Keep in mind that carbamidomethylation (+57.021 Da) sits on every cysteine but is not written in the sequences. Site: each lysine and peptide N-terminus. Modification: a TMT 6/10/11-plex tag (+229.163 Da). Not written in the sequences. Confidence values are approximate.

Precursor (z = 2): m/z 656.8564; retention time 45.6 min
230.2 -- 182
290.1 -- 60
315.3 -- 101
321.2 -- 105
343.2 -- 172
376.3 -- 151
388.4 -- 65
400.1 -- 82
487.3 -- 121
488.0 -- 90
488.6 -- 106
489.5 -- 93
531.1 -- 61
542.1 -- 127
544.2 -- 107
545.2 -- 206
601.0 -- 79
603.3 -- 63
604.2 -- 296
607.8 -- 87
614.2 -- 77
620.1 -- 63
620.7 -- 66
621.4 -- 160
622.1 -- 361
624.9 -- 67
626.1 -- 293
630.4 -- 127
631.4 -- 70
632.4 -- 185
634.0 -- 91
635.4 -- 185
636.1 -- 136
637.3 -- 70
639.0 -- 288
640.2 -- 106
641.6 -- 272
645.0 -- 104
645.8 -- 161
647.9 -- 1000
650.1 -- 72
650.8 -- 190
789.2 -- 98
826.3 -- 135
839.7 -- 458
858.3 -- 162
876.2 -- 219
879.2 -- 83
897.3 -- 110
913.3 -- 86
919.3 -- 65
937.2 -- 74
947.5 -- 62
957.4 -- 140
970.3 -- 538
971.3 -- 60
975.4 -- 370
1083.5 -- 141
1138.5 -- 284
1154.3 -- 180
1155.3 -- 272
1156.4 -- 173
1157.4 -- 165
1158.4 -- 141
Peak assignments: a1 315.3, b1 343.2, b2 400.1, b3 487.3, b4 544.2, a5 603.3, b5-NH3 614.2, p-H2O++ 647.9, b7 789.2, y8 826.3, b8-H2O 858.3, b8 876.2, y9 913.3, a9 947.5, b9-H2O 957.4, y10 970.3, y10 iso1 971.3, b9 975.4, b10 1138.5
Rank 1: LGSGSSASVYR [0.99]
Mods: only the fixed ones; Elemental formula: C53[13C]4H94N15[15N]O19; Calculated mass: 1311.6986 Da; Precursor error: -0.2 ppm; Intensity explained: 37%; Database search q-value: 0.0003; Protein: Serine/threonine-protein kinase Kist (Uhmk1, P97343); Residues: 29-39; Order taken from the database: S5-A7

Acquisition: Sample organism: Mus musculus. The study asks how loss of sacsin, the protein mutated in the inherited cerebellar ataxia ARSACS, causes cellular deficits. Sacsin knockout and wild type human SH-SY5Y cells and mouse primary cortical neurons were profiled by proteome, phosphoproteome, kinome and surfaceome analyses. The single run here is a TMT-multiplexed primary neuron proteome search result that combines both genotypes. enzyme=trypsin. MS2 fragmentation method: CID. Fragment masses are of low resolution, good to about 0.5 m/z.